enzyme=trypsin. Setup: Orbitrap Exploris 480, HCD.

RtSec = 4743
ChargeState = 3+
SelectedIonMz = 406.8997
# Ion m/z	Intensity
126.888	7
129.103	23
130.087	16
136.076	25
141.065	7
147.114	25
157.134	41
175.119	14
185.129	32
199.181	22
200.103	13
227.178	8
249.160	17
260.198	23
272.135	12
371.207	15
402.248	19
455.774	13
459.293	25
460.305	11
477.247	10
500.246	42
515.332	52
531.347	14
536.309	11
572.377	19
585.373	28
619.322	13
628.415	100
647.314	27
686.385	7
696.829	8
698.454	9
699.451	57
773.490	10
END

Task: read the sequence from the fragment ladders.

Given a precursor m/z of 406.8997 and a charge of 3+, the neutral mass equals 1217.677 Da.

y series | from C-terminus | start H2O + H+ (19.018):
y1 147.114: +128.096 = K
y2 260.198: +113.084 = L/I
y4 459.293: +199.095 = a gap consistent with A + Q
y5 572.377: +113.084 = L/I
Between the last y ion and the whole peptide (MH+): 646.31 = a stretch that the mass alone does not identify

b ladder (N-terminus first), start = proton (1.007):
b2 272.135: +271.128 = a gap consistent with D + R
b3 371.207: +99.072 = V
b4 500.246: +129.039 = E
b5 647.314: +147.068 = F

Together the steps give <271.128>VEFL<199.095>LK, with each open stretch written as its mass. Read L as L or I.

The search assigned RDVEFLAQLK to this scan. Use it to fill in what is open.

- RD: calculated 271.128, observed 271.128
- AQ: calculated 199.096, observed 199.095
Total: 1217.677 Da calculated, 1217.677 Da from the precursor.

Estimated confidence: 0.99
Fragment matches:
ion	m/z
y1 +K	147.11
y2 +L	260.20
y4 +AQ	459.29
y5 +L	572.38
b2 +RD	272.14
b3 +V	371.21
b4 +E	500.25
b5 +F	647.31
y1-18	129.10
y1-17	130.09
a5	619.32